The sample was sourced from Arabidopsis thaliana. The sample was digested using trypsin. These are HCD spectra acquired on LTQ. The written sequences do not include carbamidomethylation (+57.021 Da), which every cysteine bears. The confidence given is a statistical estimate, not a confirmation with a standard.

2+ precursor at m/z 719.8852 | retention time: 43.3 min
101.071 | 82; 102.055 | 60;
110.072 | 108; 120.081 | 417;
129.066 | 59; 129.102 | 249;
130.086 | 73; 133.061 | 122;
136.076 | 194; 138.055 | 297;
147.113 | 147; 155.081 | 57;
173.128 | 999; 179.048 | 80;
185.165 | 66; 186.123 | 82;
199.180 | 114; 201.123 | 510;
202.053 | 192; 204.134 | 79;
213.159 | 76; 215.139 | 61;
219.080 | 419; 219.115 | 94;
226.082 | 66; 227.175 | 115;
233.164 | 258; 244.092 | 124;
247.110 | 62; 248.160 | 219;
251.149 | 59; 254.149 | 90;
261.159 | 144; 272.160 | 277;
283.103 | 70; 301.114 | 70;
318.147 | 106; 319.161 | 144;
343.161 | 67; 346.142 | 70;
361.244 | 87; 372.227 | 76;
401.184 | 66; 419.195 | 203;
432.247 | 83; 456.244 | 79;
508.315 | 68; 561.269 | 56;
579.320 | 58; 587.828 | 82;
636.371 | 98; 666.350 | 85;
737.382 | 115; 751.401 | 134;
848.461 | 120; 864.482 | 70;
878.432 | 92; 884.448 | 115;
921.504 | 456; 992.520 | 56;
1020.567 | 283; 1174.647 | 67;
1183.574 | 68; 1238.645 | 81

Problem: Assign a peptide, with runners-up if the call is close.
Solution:
#1 TVAM(ox)VGLDQFITK - 0.99

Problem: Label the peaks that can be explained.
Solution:
147.113,y1
248.160,y2
361.244,y3
508.315,y4
636.371,y5
751.401,y6
864.482,y7
921.504,y8
1020.567,y9
1238.645,y11
201.123,b2
272.160,b3
419.195,b4
129.102,y1-H2O
130.086,y1-NH3
1174.647,y11-CH4SO
254.149,b3-H2O
401.184,b4-H2O
173.128,a2
215.139,int IT
219.080,int AM(ox)
219.115,int M(ox)V-CO
233.164,int FI-CO
244.092,int DQ
247.110,int M(ox)V
261.159,int FI
318.147,int VAM(ox)
101.071,immonium Q
120.081,immonium F

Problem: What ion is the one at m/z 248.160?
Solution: Peak m/z 248.160 -> y2: the last 2 residues (TK), charge 1+.